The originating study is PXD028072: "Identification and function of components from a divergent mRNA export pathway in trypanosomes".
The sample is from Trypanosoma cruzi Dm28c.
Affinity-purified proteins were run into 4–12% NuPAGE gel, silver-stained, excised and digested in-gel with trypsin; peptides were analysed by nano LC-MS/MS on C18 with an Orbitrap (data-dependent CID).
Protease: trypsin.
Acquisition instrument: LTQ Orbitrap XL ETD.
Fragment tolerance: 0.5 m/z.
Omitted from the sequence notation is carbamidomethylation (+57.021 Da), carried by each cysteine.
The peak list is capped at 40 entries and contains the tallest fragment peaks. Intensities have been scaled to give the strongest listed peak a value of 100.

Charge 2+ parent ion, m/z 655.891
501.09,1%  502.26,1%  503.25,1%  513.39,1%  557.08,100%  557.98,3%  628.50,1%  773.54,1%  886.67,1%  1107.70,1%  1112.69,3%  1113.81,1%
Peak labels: 513.39 is y5 | 1112.69 is y10 | 557.08 is y10^2 | 1107.70 is b10 | 1113.81 is y10 13C
Ranked matches: {"VVPEIM[Oxidation]IPLVGK": "90%"}
Mods: oxidation on M6
Theoretical neutral mass: 1309.7679 Da
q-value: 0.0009
Observed mass: 1309.767 Da
Residues whose order the peaks leave open: P3-I7, P8-V10, G11-K12